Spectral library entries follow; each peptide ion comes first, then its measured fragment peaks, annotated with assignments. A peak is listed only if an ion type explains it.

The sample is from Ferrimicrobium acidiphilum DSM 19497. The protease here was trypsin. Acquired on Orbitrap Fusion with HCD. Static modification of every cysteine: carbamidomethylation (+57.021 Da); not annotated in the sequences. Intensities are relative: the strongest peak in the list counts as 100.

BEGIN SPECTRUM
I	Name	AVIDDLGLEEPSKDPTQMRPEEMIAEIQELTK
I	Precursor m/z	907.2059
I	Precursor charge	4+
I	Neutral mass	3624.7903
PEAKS
171.1127 Th / 22.5 <b2>
284.1973 Th / 5.3 <b3>
344.1450 Th / 5.4 <internal IDD>
399.2260 Th / 2.9 <b4>
514.2518 Th / 7.2 <b5>
618.3430 Th / 3.6 <y5>
627.3301 Th / 3.6 <b6>
731.4300 Th / 4.9 <y6>
857.7695 Th / 8.1 <y22 3+>
860.4670 Th / 6.6 <y7>
900.7875 Th / 4.5 <y23 3+>
931.5107 Th / 8.0 <y8>
943.7936 Th / 6.9 <y24 3+>
981.4896 Th / 9.1 <y25 3+>
1000.4980 Th / 33.7 <y26 3+>
1038.1899 Th / 8.8 <y27 3+>
1038.5267 Th / 26.3 <y27 3+ isotope>
1072.5437 Th / 20.4 <y18 2+>
1076.5369 Th / 15.0 <y28 3+>
1076.8711 Th / 33.4 <y28 3+ isotope>
1114.8799 Th / 61.7 <y29 3+>
1152.5752 Th / 100.0 <b11>
1286.1433 Th / 10.4 <y22 2+>
1291.6128 Th / 5.3 <b23 2+>
END SPECTRUM
Est. probability: 0.99

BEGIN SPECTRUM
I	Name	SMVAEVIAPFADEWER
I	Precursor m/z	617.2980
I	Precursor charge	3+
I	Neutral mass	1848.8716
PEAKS
191.0855 Th / 15.1 <a2>
217.1346 Th / 11.0 <internal PF-CO>
219.0805 Th / 13.0 <b2>
245.1295 Th / 5.6 <internal PF>
300.1562 Th / 9.1 <internal VAE>
318.1512 Th / 7.8 <b3>
389.1880 Th / 5.3 <b4>
399.2277 Th / 4.4 <internal VAEV>
413.2422 Th / 5.7 <internal AEVI>
490.2418 Th / 9.5 <y3>
500.2207 Th / 11.5 <b5-H2O>
518.2342 Th / 11.5 <b5>
525.2417 Th / 67.9 <y8 2+>
560.7604 Th / 9.4 <y9 2+>
599.2892 Th / 11.4 <b6-H2O>
619.2895 Th / 10.8 <y4>
730.3865 Th / 10.2 <b7>
734.3155 Th / 28.8 <y5>
801.4287 Th / 9.2 <b8>
805.3527 Th / 46.0 <y6>
952.4216 Th / 35.3 <y7>
1049.4760 Th / 100.0 <y8>
1120.5120 Th / 27.4 <y9>
1233.5970 Th / 10.8 <y10>
END SPECTRUM
Est. probability: 0.99

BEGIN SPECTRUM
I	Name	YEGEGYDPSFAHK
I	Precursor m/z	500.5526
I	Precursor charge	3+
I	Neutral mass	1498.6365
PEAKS
136.0751 Th / 85.8 <imm. Y>
147.1125 Th / 5.6 <y1>
159.0758 Th / 6.7 <internal EG-CO>
187.0707 Th / 14.3 <internal EG>
193.0975 Th / 7.9 <internal GY-CO>
221.0906 Th / 5.3 <internal GY>
244.0930 Th / 7.2 <internal GEG>
265.1179 Th / 45.9 <a2>
266.1609 Th / 6.4 <y2-H2O>
284.1711 Th / 12.8 <y2>
293.1127 Th / 21.4 <b2>
334.6802 Th / 12.3 <y6-H2O 2+>
336.1193 Th / 11.0 <internal GYD>
343.6837 Th / 38.7 <y6 2+>
355.2105 Th / 6.2 <y3>
401.1977 Th / 6.5 <y7 2+>
502.2757 Th / 10.8 <y4>
511.2411 Th / 9.2 <y9 2+>
518.1890 Th / 7.0 <b5-H2O>
536.1957 Th / 6.8 <b5>
540.2570 Th / 8.0 <internal PSFAH>
571.2922 Th / 6.6 <y5-H2O>
589.3099 Th / 21.9 <y5>
604.2717 Th / 18.1 <y11 2+>
659.7801 Th / 4.9 <y12-H2O 2+>
660.2872 Th / 5.9 <y12-NH3 2+>
668.3520 Th / 10.2 <y6-H2O>
686.3626 Th / 100.0 <y6>
783.3749 Th / 5.4 <y7-H2O>
801.3907 Th / 28.9 <y7>
814.2912 Th / 8.4 <b7>
1021.4689 Th / 18.0 <y9>
END SPECTRUM
Est. probability: 0.99

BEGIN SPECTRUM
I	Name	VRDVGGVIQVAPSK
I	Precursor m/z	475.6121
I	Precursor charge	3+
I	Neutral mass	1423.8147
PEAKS
171.1128 Th / 16.4 <internal VA>
234.1478 Th / 7.3 <y2>
306.1807 Th / 9.1 <y6-H2O 2+>
331.1987 Th / 33.6 <y3>
402.2363 Th / 17.9 <y4>
501.3047 Th / 34.4 <y5>
584.3179 Th / 32.2 <b6>
611.3577 Th / 9.1 <y6-H2O>
612.3380 Th / 25.6 <y6-NH3>
629.3630 Th / 35.7 <y6>
683.3849 Th / 100.0 <b7>
742.4474 Th / 11.2 <y7>
796.4675 Th / 15.2 <b8>
924.5285 Th / 9.6 <b9>
END SPECTRUM
Est. probability: 0.99

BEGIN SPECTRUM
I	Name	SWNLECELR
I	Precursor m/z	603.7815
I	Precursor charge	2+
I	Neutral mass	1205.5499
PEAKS
175.1186 Th / 7.4 <y1>
246.1252 Th / 59.0 <a2>
274.1193 Th / 28.2 <b2>
288.2037 Th / 7.8 <y2>
388.1617 Th / 9.2 <b3>
577.2766 Th / 18.2 <y4>
706.3187 Th / 34.8 <y5>
819.4048 Th / 32.4 <y6>
916.4204 Th / 16.3 <y7-NH3>
933.4487 Th / 100.0 <y7>
END SPECTRUM
Est. probability: 0.99